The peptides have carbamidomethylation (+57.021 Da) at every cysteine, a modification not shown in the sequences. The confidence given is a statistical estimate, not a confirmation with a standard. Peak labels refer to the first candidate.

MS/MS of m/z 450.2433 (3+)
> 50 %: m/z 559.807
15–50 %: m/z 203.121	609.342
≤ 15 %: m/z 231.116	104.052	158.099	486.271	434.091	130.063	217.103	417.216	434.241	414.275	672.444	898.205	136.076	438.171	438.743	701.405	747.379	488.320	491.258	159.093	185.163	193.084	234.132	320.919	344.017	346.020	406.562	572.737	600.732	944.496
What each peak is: 491.258 = y4+, 486.271 = y8++, 559.807 = y9++ +F, 609.342 = y10++ +V, 406.562 = y10+++, 231.116 = b2+ +MV, 203.121 = a2+, 104.052 = imm(M)
Call: MVFNRPISTQR
Reliability: 99%
Modifications: none | Molecular formula: C58H97N19O16S | Bonds covered: 4 of 10 | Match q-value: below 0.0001 | Measured neutral mass: 1347.708 Da | Order not fixed by the main ion series: N4-I7, S8-R11

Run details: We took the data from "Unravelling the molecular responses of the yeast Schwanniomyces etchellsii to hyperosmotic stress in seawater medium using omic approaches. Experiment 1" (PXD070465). Proteolytic enzyme: trypsin. Spectra from TripleTOF 6600+.